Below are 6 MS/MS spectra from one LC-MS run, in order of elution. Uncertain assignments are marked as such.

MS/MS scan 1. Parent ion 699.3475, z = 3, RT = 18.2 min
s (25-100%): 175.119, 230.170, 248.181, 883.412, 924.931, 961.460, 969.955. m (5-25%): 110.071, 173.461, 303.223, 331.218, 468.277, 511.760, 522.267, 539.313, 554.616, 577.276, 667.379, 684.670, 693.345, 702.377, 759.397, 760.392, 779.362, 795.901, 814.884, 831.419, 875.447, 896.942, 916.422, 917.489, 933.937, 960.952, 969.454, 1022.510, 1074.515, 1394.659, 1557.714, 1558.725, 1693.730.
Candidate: (+229.16)-THAYGWESEAAMERAR selected as M+2 (0.90)
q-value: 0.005 | Species: Homo sapiens | Measured neutral mass: 2095.021 Da (M+2 peak)
Peak identities: 175.12 (y1), 331.22 (b1), 468.28 (b2), 539.31 (b3), 702.38 (b4), 759.40 (b5), 1074.52 (b7), 924.93 (b14++), 916.42 (y8-NH3), 303.22 (a1), 110.07 (H immonium), 230.17 (cleaved tag)

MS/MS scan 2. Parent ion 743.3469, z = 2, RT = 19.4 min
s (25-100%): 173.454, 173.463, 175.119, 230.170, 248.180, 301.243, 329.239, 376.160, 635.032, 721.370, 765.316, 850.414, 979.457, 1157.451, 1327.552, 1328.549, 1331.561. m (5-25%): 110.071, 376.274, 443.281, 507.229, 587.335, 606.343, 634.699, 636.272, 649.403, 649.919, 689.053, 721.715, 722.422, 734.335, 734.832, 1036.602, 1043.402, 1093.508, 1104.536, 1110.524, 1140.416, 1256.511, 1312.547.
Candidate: (+229.16)-VNYDEENW(+31.99)R (0.90)
Mass error: +3.9 ppm | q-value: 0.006 | Species: Homo sapiens | Measured neutral mass: 1484.679 Da
Peak identities: 175.12 (y1), 507.23 (y3), 636.27 (y4), 765.32 (y5), 1043.40 (y7), 1157.45 (y8), 329.24 (b1), 443.28 (b2), 606.34 (b3), 721.37 (b4), 850.41 (b5), 979.46 (b6), 1093.51 (b7), 376.16 (y2-NH3), 1140.42 (y8-NH3), 301.24 (a1), 734.34 (p-H2O++), 734.83 (p-NH3++), 230.17 (cleaved tag)

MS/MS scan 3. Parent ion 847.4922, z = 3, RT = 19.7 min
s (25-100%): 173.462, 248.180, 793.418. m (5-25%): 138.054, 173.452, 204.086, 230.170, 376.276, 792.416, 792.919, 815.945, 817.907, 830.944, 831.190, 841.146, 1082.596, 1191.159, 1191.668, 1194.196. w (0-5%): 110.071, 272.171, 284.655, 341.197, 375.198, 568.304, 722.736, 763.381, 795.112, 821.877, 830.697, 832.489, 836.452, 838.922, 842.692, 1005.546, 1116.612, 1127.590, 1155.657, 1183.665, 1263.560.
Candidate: (+229.16)-FQEEIK(+229.16)ENTK(+229.16)NDK(+229.16) selected as M+1 (0.65)
Measured neutral mass: 2539.455 Da (M+1 peak)
Peak identities: 376.28 (y1), 832.49 (y8++), 763.38 (b4), 1082.60 (b12++), 841.15 (p-H2O+++), 230.17 (cleaved tag)

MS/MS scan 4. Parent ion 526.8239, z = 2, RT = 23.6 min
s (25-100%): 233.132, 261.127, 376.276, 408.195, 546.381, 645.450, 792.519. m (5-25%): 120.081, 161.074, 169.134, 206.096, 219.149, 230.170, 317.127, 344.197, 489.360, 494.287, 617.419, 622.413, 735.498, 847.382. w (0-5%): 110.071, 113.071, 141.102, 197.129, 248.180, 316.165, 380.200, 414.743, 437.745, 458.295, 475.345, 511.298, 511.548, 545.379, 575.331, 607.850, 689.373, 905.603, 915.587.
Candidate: M(+15.99)IFVGIK(+229.16) (0.99)
Mass error: +2.8 ppm | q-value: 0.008 | Species: Homo sapiens | Measured neutral mass: 1051.633 Da
Peak identities: 376.28 (y1), 489.36 (y2), 546.38 (y3), 645.45 (y4), 792.52 (y5), 905.60 (y6), 261.13 (b2), 408.20 (b3), 197.13 (b2-CH4SO), 344.20 (b3-CH4SO), 233.13 (a2), 380.20 (a3), 120.08 (F immonium), 230.17 (cleaved tag)

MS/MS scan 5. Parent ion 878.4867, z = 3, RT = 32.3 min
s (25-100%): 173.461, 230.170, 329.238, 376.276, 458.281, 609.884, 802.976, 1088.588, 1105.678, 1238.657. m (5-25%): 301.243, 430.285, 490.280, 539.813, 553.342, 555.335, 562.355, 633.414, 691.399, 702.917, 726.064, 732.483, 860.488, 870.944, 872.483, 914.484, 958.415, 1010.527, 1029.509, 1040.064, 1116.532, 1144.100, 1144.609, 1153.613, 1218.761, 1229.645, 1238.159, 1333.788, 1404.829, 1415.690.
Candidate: (+229.16)-VEPPFDDSIADIGK(+229.16)EWK(+229.16) (0.99)
Mass error: +1.0 ppm | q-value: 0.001 | Species: Homo sapiens | Measured neutral mass: 2632.438 Da
Peak identities: 376.28 (y1), 562.36 (y2), 691.40 (y3), 1105.68 (y5), 553.34 (y5++), 1218.76 (y6), 609.88 (y6++), 1333.79 (y7), 1404.83 (y8), 702.92 (y8++), 802.98 (y10++), 860.49 (y11++), 1040.06 (y14++), 1088.59 (y15++), 726.06 (y15+++), 329.24 (b1), 458.28 (b2), 555.34 (b3), 914.48 (b6), 1029.51 (b7), 1116.53 (b8), 1415.69 (b11), 1144.10 (y16-H2O++), 301.24 (a1), 430.29 (a2), 872.48 (p-H2O+++), 230.17 (cleaved tag), 1144.61 (y16-H2O++ 13C)

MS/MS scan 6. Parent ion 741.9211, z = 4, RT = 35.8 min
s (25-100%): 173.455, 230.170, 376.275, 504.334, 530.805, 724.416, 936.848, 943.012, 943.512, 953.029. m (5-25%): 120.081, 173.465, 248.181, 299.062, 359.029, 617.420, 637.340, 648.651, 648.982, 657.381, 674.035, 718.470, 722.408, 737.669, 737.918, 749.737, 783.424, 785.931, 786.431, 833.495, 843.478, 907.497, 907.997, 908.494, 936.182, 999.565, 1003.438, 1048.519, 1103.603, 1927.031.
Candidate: (+229.16)-QTEK(+229.16)DPGVQELEALIDTIQK(+229.16), carrying a sodium ion in place of a proton (+21.982 Da) at an undetermined site (0.40)
Measured neutral mass: 2963.655 Da
Peak identities: 376.28 (y1), 504.33 (y2), 617.42 (y3), 718.47 (y4), 833.50 (y5), 953.03 (y15++), 530.81 (b5++), 657.38 (b8++), 785.93 (b10++), 737.67 (p-NH3++++), 230.17 (cleaved tag), 737.92 (p-NH3++++ 13C)

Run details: Derived from Homo sapiens. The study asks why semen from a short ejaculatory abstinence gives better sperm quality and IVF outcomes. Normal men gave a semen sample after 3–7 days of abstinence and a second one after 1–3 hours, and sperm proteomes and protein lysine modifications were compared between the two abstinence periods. Recorded for this sample: material: sperm from semen; clinical group: normal. The proteins underwent trypsin digestion. Instrument: Orbitrap Fusion; fragmentation: HCD.